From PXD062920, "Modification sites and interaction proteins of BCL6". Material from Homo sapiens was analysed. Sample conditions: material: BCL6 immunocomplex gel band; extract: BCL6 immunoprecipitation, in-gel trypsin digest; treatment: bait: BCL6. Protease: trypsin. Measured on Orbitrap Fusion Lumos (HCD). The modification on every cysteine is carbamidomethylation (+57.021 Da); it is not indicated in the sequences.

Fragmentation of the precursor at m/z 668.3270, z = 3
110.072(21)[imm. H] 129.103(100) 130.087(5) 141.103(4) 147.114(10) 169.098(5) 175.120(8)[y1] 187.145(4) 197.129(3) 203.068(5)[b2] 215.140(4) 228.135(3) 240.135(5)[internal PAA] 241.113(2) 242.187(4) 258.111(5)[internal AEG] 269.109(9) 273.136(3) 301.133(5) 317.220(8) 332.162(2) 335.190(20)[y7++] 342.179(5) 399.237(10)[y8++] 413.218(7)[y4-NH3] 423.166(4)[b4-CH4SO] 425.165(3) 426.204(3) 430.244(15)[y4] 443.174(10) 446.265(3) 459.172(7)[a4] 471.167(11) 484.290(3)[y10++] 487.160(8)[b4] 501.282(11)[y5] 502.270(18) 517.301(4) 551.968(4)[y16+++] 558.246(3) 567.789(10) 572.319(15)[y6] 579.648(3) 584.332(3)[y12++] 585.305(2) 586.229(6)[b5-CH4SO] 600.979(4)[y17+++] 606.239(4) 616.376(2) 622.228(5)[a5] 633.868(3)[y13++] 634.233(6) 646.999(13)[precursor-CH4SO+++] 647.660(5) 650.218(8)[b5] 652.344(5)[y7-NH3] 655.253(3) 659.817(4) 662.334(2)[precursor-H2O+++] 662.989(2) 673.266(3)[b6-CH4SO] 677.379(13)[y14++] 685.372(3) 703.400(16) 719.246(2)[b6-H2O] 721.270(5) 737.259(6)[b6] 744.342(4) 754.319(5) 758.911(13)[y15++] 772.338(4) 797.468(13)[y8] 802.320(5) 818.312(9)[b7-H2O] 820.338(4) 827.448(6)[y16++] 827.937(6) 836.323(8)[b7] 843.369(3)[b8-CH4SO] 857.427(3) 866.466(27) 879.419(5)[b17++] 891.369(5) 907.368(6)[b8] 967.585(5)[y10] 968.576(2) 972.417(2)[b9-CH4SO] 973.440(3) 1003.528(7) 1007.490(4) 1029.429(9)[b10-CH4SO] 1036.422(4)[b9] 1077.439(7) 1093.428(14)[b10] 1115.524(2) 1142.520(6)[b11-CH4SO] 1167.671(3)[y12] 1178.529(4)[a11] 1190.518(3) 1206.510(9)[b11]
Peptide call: SDM[Oxidation]HYSVAEGLKPAAPSAR
Assignment confidence: 99%
Mods: oxidation on M3; Elemental formula: C85H135N25O29S; Error: +0.7 ppm; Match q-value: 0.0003; Stretches of unproven order: S1-D2, P16-S17